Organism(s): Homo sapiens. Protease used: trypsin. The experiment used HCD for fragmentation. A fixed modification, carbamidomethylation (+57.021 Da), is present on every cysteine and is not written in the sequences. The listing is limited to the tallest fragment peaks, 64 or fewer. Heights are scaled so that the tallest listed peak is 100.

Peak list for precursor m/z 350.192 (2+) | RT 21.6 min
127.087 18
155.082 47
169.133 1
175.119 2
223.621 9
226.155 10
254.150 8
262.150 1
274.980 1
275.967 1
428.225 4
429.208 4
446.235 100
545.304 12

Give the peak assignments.
y1 +R = 175.119 | y2 +S = 262.150 | y4 +PS = 446.235 | y4^2 = 223.621 | y5 +V = 545.304 | b2 +GP = 155.082 | b3 +V = 254.150 | y4-H2O = 428.225 | y4-NH3 = 429.208 | a2 = 127.087 | a3 = 226.155

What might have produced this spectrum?
GPVPSSR
Est. probability: 0.95

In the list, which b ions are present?
b2 and b3.

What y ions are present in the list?
y1, y2, y4 and y5.

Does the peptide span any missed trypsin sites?
None present.

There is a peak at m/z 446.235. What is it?
The peak at m/z 446.235 is y4: the last 4 residues (PSSR), charge 1+.